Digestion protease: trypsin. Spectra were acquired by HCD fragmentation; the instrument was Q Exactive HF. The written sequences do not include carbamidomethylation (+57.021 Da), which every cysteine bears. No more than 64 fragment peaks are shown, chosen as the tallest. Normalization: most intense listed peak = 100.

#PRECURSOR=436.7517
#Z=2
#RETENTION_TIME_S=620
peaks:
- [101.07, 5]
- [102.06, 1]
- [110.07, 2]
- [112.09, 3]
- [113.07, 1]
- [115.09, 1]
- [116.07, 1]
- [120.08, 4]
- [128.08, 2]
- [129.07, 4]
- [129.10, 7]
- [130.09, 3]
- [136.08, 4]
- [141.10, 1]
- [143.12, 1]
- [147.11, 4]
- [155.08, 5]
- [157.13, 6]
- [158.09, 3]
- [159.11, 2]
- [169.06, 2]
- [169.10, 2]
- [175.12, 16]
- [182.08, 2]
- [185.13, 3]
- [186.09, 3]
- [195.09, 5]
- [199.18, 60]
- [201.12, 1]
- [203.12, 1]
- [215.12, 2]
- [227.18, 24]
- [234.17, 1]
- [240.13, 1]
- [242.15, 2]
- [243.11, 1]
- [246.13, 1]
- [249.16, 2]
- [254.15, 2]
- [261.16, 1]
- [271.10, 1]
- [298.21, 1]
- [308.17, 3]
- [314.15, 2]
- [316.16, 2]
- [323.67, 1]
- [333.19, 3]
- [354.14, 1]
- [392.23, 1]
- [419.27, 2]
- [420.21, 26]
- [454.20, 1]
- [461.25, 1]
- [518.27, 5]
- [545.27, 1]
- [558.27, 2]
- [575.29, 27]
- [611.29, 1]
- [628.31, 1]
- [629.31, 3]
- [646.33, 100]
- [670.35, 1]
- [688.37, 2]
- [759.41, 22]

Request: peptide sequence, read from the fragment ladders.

A neutral mass of 871.489 Da follows from the precursor at m/z 436.7517 with charge 2+.

For the y series, read from the C-terminus and start from water plus a proton (19.018):
y1 175.12: +156.10 = R
y3 333.19: +158.07 = a mass that would fit A + S, or G + T
y4 461.25: +128.06 = Q
y5 518.27: +57.02 = G
y6 575.29: +57.02 = G
y7 646.33: +71.04 = A
y8 759.41: +113.08 = L/I
Beyond the last y ion, up to the whole peptide (MH+): 113.09 = L/I

b ladder from the N-terminus, baseline proton = 1.007:
b2 227.18: +226.17 = a mass that would fit L/I + L/I
b3 298.21: +71.03 = A

So far the sequence reads LLAGGQ{158.07}R, with masses in place of the unread parts. L = Leu or Ile.

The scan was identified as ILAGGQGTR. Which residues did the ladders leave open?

158.07 Da is GT, whose residues add up to 158.069.
The whole peptide comes to 871.488 Da, against 871.489 measured.

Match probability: 0.99
Assignments: 101.07 Q immonium | 112.09 R-NH3 immonium | 129.07 internal AG | 157.13 internal LA-CO | 158.09 y1-NH3 | 175.12 y1 | 185.13 internal LA | 186.09 internal GQ | 199.18 a2 | 227.18 b2 | 242.15 internal LAG | 243.11 internal GGQ | 298.21 b3 | 314.15 internal AGGQ | 316.16 y3-NH3 | 323.67 y7++ | 333.19 y3 | 461.25 y4 | 518.27 y5 | 558.27 y6-NH3 | 575.29 y6 | 628.31 y7-H2O | 629.31 y7-NH3 | 646.33 y7 | 759.41 y8